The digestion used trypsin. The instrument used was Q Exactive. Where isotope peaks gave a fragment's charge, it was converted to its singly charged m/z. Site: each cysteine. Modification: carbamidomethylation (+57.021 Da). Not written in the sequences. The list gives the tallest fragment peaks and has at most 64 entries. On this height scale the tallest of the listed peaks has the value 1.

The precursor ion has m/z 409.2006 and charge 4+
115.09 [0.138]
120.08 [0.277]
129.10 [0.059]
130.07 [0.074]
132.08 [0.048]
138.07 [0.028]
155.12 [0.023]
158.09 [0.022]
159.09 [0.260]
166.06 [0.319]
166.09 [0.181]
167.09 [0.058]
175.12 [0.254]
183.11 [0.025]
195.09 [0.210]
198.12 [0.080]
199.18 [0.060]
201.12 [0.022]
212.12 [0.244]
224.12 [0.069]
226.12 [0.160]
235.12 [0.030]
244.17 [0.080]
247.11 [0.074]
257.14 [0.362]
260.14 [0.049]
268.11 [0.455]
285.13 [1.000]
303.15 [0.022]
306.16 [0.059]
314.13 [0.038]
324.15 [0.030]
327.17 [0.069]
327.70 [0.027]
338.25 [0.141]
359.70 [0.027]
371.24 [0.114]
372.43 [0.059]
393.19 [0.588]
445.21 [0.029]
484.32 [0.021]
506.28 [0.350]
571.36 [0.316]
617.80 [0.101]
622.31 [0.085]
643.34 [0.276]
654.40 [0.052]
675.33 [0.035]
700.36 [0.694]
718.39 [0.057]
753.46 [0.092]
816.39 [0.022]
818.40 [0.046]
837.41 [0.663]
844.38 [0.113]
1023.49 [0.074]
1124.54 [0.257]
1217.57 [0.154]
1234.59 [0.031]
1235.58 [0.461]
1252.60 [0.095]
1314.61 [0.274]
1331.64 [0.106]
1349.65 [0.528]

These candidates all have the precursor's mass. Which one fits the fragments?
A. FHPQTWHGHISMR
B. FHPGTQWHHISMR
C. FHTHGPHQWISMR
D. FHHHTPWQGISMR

Chosen: A (FHPQTWHGHISMR). b and y ions with a match: 13 for A, 9 for B, 7 for C and 7 for D.

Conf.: secure, 99%
Ion assignments:
mz,ion
120.08,Imm-F
158.09,y1-NH3
159.09,Imm-W
167.09,int HG-CO
175.12,y1
183.11,int IS-H2O
195.09,int HG
198.12,int PQ-CO
201.12,int IS
226.12,int PQ
235.12,int HP
247.11,b4-NH3++
257.14,a2
285.13,b2
306.16,y2
324.15,int WH
327.17,int PQT
372.43,y12++++
393.19,y3
506.28,y4
617.80,y10-H2O++
643.34,y5
675.33,y11++
700.36,y6
837.41,y7
1023.49,y8
1124.54,y9
1234.59,y10-H2O
1235.58,y10-NH3
1252.60,y10
1331.64,y11-H2O
1349.65,y11